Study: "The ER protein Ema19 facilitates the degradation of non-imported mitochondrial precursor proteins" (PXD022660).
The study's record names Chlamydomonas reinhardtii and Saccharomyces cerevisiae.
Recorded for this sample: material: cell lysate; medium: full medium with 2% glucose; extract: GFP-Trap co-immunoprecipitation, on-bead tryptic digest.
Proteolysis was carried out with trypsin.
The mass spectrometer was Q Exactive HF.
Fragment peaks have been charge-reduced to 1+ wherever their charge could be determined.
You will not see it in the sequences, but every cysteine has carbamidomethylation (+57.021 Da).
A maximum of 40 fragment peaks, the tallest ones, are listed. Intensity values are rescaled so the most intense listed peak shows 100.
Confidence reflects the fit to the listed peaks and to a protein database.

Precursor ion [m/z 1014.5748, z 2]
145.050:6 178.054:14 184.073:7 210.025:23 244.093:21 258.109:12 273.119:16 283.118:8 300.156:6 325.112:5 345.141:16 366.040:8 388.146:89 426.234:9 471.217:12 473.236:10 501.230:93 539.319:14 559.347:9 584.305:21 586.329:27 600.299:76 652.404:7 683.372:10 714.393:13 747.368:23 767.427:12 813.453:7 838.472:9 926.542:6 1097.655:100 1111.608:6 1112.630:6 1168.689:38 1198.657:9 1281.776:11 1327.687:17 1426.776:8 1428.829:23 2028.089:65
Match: [Carbamyl]-SAADIVFLAPGLSAIIDALK, probability 0.40
Matched peaks:
| m/z | ion |
|---|---|
| 184.07 | b2-H2O |
| 258.11 | int(AAD) |
| 273.12 | b3 |
| 300.16 | int(ADI) |
| 388.15 | b4 |
| 426.23 | int(PGLSA) |
| 473.24 | a5 |
| 501.23 | b5 |
| 539.32 | int(PGLSAI) |
| 559.35 | y5 |
| 600.30 | b6 |
| 747.37 | b7 |
| 1097.66 | y11 |
| 1168.69 | y12 |
| 1198.66 | b12 |
| 1281.78 | y13 |